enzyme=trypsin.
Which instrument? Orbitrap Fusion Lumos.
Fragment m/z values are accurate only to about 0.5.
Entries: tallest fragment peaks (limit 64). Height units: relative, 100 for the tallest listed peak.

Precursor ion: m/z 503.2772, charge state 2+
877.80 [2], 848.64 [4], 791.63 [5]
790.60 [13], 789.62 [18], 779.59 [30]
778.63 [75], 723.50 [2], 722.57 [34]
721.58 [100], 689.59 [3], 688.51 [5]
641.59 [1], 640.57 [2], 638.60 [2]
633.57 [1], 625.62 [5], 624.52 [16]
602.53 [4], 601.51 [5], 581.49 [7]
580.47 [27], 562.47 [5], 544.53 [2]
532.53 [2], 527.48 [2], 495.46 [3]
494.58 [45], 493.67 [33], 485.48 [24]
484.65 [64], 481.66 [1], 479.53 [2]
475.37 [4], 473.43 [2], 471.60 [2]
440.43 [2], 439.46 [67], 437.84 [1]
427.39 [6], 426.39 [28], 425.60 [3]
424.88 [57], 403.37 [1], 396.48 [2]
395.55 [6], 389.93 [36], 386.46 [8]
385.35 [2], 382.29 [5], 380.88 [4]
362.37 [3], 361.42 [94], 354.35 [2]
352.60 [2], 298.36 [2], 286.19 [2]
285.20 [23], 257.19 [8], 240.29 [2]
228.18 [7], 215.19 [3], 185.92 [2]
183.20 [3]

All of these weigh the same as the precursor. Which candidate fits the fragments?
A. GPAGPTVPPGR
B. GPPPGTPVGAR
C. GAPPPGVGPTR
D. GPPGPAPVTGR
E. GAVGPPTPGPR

Answer: E
Per candidate, the matched b and y ions number 5 for A, 1 for B, 3 for C, 1 for D and 14 for E.

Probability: 0.99
Assigned peaks:
228.18 b3
285.20 b4
361.42 y7(2+)
382.29 b5
389.93 y8(2+)
426.39 y4
427.39 y4 13C
439.46 y9(2+)
479.53 b6
494.58 precursor-H2O(2+)
527.48 y5
562.47 b7-H2O
580.47 b7
581.49 b7 13C
624.52 y6
625.62 y6 13C
721.58 y7
722.57 y7 13C
778.63 y8
779.59 y8 13C